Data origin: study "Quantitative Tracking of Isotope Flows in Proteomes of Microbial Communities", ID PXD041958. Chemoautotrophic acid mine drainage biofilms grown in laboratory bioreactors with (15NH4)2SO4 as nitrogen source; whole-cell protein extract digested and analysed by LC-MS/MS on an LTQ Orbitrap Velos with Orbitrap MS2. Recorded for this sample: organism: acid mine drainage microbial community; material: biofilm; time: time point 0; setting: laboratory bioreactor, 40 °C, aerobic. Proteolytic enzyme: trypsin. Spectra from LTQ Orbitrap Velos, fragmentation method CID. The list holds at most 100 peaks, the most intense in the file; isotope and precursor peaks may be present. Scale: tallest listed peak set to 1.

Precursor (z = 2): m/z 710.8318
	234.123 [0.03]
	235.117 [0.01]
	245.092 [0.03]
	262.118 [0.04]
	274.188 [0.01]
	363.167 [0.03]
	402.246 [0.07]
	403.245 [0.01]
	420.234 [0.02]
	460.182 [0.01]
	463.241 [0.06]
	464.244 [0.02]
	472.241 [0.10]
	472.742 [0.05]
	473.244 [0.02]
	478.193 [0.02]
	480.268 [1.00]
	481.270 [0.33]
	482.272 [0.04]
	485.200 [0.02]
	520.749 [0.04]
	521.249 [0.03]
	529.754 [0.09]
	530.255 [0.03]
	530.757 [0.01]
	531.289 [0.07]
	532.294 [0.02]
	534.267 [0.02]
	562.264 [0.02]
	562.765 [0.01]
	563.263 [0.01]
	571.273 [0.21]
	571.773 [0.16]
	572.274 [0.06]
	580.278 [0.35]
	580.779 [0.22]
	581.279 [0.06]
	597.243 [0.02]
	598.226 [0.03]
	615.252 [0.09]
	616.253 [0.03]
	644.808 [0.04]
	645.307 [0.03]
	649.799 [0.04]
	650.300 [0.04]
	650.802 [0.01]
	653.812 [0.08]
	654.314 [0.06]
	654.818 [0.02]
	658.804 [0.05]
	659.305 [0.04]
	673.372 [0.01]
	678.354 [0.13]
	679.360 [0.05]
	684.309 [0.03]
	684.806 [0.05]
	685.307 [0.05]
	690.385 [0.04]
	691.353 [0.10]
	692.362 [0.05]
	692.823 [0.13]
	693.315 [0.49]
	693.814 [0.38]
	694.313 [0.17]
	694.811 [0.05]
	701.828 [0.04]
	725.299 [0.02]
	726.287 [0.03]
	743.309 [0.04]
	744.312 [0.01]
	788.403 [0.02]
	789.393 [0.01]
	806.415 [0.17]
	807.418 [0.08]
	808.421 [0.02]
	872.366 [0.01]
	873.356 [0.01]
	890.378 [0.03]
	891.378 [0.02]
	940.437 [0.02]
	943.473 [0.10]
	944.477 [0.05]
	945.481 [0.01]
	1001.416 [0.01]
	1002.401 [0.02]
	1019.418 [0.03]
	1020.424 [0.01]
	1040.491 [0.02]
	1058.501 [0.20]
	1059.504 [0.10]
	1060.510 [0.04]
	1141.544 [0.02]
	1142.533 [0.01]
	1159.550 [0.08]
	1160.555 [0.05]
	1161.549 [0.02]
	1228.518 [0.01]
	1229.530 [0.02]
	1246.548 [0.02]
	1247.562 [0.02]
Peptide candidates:
* NFTN(+0.98)HQFEQVR - 0.99
Elemental formula: C62H89N19O20; Calculated mass: 1419.6531 Da; Precursor mass error: -2.9 ppm; Explained intensity: 53%; Bond coverage: 10 of 10; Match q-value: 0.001; Neutral mass: 1419.649 Da; Stretches of unproven order: none
What each peak is: 234.12 = a(2), 245.09 = b(2)-NH3, 262.12 = b(2), 274.19 = y(2), 363.17 = b(3), 402.25 = y(3), 403.25 = y(3) 13C, 460.18 = b(4)-H2O, 463.24 = y(7)-H2O²⁺, 472.24 = y(7)²⁺, 472.74 = y(7)²⁺ 13C, 473.24 = y(7)²⁺ 13C2, 478.19 = b(4), 520.75 = y(8)-H2O²⁺, 521.25 = y(8)-H2O²⁺ 13C, 529.75 = y(8)²⁺, 530.26 = y(8)²⁺ 13C, 530.76 = y(8)²⁺ 13C2, 531.29 = y(4), 532.29 = y(4) 13C, 571.27 = y(9)-H2O²⁺, 571.77 = y(9)-H2O²⁺ 13C, 572.27 = y(9)-H2O²⁺ 13C2, 580.28 = y(9)²⁺, 580.78 = y(9)²⁺ 13C, 581.28 = y(9)²⁺ 13C2, 597.24 = b(5)-H2O, 598.23 = b(5)-NH3, 615.25 = b(5), 616.25 = b(5) 13C, 644.81 = y(10)-H2O²⁺, 645.31 = y(10)-H2O²⁺ 13C, 653.81 = y(10)²⁺, 654.31 = y(10)²⁺ 13C, 654.82 = y(10)²⁺ 13C2, 678.35 = y(5), 679.36 = y(5) 13C, 701.83 = prec-H2O²⁺, 725.30 = b(6)-H2O, 726.29 = b(6)-NH3, 743.31 = b(6), 744.31 = b(6) 13C, 788.40 = y(6)-H2O, 789.39 = y(6)-NH3, 806.42 = y(6), 807.42 = y(6) 13C, 808.42 = y(6) 13C2, 872.37 = b(7)-H2O, 873.36 = b(7)-NH3, 890.38 = b(7), 891.38 = b(7) 13C, 943.47 = y(7), 944.48 = y(7) 13C, 945.48 = y(7) 13C2, 1001.42 = b(8)-H2O, 1002.40 = b(8)-NH3, 1019.42 = b(8), 1020.42 = b(8) 13C, 1040.49 = y(8)-H2O, 1058.50 = y(8), 1059.50 = y(8) 13C, 1060.51 = y(8) 13C2, 1141.54 = y(9)-H2O, 1159.55 = y(9), 1160.56 = y(9) 13C, 1161.55 = y(9) 13C2, 1229.53 = b(10)-NH3, 1246.55 = b(10), 1247.56 = b(10) 13C